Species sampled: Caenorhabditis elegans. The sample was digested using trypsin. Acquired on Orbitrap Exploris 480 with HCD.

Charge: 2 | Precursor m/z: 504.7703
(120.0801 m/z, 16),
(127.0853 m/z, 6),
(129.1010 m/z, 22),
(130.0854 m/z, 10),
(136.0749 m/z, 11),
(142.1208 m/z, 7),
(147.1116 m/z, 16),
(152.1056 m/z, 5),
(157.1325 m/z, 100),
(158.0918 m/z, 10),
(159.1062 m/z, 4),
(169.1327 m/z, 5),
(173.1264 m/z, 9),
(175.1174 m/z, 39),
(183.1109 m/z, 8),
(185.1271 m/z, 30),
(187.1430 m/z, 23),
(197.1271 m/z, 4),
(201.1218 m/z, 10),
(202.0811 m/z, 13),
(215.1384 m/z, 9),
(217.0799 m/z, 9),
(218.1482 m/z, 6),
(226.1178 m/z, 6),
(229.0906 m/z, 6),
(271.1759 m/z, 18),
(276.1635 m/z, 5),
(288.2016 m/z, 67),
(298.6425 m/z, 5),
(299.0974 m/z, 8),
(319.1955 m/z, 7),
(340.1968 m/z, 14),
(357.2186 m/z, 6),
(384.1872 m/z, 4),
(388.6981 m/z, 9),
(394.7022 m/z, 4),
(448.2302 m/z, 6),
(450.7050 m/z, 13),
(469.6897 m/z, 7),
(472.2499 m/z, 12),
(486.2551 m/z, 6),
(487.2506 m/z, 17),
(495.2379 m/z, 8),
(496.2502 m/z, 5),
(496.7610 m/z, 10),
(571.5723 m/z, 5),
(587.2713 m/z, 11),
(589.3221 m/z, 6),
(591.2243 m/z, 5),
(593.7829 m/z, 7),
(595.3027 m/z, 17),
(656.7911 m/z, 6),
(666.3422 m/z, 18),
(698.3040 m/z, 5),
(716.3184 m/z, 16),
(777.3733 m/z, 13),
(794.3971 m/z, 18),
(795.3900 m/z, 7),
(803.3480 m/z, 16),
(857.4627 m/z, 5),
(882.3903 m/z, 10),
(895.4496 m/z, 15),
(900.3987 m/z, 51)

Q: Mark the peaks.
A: y1 +K 147.11, y2 +A 218.15, y3 +T 319.20, y5 +FE 595.30, y6 +A 666.34, y7 +Q 794.40, y8 +T 895.45, y8^2 448.23, b2 +LT 215.14, y1-H2O 129.10, y1-NH3 130.09, y2-NH3 201.12, y7-NH3 777.37, y7-H2O^2 388.70, b2-H2O 197.13, a2 187.14, prec-NH3^2 496.25, Imm-F 120.08

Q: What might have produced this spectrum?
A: LTQAFETAK [0.99]

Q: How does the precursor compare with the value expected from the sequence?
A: Using the theoretical m/z of 504.7717, one obtains an error of -2.7 ppm.

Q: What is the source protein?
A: NAD(+) hydrolase tir-1 (tir-1, Q86DA5), residues 740 to 748; the same sequence is also encoded elsewhere (other genes: 2).